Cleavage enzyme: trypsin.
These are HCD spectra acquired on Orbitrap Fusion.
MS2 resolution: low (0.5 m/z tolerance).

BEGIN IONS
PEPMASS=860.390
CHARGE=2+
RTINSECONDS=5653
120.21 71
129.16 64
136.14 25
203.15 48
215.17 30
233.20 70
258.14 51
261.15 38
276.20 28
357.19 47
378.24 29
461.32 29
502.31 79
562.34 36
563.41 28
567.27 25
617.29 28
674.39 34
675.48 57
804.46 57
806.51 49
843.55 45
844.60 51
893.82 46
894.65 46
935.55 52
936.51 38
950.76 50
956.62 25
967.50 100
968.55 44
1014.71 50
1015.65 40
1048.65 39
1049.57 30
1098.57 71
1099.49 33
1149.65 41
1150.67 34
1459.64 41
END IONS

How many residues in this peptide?
It has 14 residues.

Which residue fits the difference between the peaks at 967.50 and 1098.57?
The residue matching the gap of 131.07 is methionine (M), residue mass 131.04.

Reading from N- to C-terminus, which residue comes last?
Arginine, symbol R.

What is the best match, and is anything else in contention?
LFDDMMYELTSQAR
Probability correct: 99%

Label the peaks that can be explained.
120.21 immonium F | 136.14 immonium Y | 233.20 a2 | 261.15 b2 | 461.32 y4 | 562.34 y5 | 675.48 y6 | 804.46 y7 | 967.50 y8 | 968.55 y8 iso1 | 1098.57 y9 | 1099.49 y9 iso1 | 1459.64 y12

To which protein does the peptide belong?
FIGNL1-interacting regulator of recombination and mitosis (FIRRM, Q9NSG2), residues 26 to 39.

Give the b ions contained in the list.
b2.

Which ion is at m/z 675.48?
m/z 675.48 is labelled y6, which refers to the last 6 residues (LTSQAR), charge 1+.